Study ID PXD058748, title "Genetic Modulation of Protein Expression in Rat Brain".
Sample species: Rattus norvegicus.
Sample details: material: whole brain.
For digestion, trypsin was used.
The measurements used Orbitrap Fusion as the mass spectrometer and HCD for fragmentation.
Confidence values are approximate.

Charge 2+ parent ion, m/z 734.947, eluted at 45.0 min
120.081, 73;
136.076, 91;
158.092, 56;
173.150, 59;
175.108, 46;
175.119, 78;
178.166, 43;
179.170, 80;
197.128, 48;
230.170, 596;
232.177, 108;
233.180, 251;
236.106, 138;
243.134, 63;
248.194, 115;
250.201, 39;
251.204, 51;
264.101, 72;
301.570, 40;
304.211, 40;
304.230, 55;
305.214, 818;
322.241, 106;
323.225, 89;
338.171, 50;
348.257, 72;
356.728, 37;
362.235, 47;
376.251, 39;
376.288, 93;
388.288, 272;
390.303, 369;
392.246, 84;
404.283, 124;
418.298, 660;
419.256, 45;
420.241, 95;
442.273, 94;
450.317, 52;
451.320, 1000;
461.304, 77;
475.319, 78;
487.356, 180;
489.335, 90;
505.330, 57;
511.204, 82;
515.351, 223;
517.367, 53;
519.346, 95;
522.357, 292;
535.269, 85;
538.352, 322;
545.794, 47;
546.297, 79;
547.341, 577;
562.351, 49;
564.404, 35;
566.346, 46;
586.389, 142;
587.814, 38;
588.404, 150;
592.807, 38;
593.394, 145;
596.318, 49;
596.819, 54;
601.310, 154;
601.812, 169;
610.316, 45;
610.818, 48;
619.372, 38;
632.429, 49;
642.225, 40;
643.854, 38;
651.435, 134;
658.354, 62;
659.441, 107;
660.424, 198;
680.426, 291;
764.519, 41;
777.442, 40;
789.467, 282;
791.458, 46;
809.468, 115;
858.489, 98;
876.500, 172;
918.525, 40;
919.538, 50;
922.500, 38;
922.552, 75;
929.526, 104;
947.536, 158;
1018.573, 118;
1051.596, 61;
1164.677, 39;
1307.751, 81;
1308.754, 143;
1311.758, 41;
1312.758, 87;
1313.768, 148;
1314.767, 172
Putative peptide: [TMTpro]-LELESAAK[TMTpro] (prob. 0.99)
Calculated mass: 1467.8794 Da; Matched intensity: 45%; Backbone bonds with an ion: 7 of 7; Protein: Golgin subfamily A member 4 (Golga4, Q5U4E6); Position in protein: 1663-1670; Organism: Rattus norvegicus; Measured neutral mass: 1467.879 Da; Order not shown by the fragments: none
Peak identities: 305.21 is intact tag, 390.30 is a1, 418.30 is b1, 451.32 is y1, 505.33 is y2-NH3, 519.35 is a2, 522.36 is y2, 547.34 is b2, 593.39 is y3, 632.43 is a3, 660.42 is b3, 680.43 is y4, 789.47 is b4, 791.46 is y5-H2O, 809.47 is y5, 858.49 is b5-H2O, 876.50 is b5, 919.54 is a6, 922.55 is y6, 929.53 is b6-H2O, 947.54 is b6, 1018.57 is b7, 1051.60 is y7